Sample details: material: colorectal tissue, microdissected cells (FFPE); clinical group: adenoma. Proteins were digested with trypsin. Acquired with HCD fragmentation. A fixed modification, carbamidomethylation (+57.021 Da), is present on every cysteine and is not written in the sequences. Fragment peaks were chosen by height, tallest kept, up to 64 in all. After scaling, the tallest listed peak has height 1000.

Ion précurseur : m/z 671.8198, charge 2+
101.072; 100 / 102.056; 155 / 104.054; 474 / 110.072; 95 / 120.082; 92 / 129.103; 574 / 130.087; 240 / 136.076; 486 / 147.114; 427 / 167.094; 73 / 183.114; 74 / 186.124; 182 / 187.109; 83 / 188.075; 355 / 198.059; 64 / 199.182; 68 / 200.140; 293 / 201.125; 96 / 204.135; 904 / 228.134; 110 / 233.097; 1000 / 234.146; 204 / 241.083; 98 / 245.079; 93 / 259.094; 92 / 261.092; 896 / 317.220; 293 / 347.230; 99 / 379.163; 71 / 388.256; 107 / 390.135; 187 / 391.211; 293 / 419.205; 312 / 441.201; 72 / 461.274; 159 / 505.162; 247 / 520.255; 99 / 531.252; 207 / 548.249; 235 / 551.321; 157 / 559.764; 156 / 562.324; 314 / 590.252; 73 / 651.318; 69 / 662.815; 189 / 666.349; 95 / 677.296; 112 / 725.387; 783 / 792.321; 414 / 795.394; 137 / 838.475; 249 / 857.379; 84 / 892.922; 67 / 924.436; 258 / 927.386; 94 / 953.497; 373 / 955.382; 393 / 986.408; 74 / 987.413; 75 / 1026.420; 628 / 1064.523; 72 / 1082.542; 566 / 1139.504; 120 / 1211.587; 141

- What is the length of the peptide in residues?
  Residue count: 11.

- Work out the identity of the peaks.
  y1 (147.114); y2 (234.146); y3 (347.230); y4 (461.274); y5 (562.324); y6 (725.387); y7 (838.475); y8 (953.497); y9 (1082.542); y10 (1211.587); b2 (261.092); b3 (390.135); b4 (505.162); y1-18 (129.103); y1-17 (130.087); y9-18 (1064.523); a2 (233.097); parent-18^2+ (662.815); internal-LS-18 (183.114); internal-NL-28 (200.140); internal-LS (201.125); internal-NL (228.134); internal-EE-18 (241.083); internal-ED (245.079); internal-EE (259.094); internal-YTN (379.163); imm E (102.056); imm M (104.054); imm Y (136.076)

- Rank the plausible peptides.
  MEEDIYTNLSK (high, 99%)

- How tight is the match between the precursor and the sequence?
  With a calculated m/z of 671.8134, the error comes to +9.5 ppm.

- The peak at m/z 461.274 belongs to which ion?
  m/z 461.274 corresponds to y4, i.e. the last 4 residues (NLSK), charge 1+.